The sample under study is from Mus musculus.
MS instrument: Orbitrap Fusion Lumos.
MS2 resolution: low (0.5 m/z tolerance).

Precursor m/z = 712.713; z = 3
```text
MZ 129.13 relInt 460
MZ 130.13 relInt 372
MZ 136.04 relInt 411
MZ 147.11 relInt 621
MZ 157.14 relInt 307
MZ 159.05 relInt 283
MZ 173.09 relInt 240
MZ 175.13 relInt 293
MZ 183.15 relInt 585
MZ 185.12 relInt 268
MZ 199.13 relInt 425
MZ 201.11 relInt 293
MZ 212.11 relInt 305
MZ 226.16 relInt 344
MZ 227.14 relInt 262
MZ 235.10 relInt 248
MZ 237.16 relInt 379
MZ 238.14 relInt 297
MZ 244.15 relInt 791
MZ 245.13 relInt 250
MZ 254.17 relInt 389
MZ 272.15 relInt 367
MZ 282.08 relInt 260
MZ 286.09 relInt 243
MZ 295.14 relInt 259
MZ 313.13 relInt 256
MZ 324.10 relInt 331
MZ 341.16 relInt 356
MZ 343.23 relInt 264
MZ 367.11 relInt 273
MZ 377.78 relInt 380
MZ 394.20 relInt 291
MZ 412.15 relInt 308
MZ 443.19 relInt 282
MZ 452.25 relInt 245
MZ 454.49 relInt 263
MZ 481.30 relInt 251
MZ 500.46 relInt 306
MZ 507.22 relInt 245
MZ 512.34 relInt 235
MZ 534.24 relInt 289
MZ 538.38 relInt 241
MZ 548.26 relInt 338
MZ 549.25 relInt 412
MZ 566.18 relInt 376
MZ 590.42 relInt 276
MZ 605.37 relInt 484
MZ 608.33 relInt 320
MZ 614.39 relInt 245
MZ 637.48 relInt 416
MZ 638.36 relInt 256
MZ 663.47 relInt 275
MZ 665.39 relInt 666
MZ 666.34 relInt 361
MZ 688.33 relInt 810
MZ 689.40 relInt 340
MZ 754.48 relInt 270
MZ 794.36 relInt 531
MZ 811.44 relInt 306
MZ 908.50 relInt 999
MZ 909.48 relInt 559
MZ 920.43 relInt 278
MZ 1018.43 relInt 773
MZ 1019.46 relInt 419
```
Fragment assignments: y(1) +K at 147.11, y(2) +P at 244.15, y(3) +V at 343.23, y(5)^2 +SL at 272.15, y(8) +PGG at 754.48, y(9) +G at 811.44, y(10) +P at 908.50, b(2) +RS(+79.97) at 324.10, b(4) +PL at 534.24, b(5) +A at 605.37, b(9)^2 at 481.30, b(10) +G at 1018.43, b(13)^2 +PLP at 663.47, b(5)-98 at 507.22, b(5)-98^2 at 254.17, b(6)-98 at 608.33, b(6)-18 at 688.33, b(10)-98 at 920.43, b(13)-98^2 at 614.39, a(1) or y(1)-18 at 129.13, b(2)-98 or y(2)-18 at 226.16, b(6)-18 13C at 689.40, y(10) 13C at 909.48, b(10) 13C at 1019.46
Suggested sequence: RS(+79.97)PLATPTGGPLPGPGGSLVPK - 98%
Formula: C92H155N26O30P
Intensity explained: 44%
Protein match: Adenomatous polyposis coli protein 2 (Apc2, Q9Z1K7)
Species: Mus musculus
Order not shown by the fragments: R1-S2, P3-L4, T6-G9, P11-L12, P15-G17, S18-L19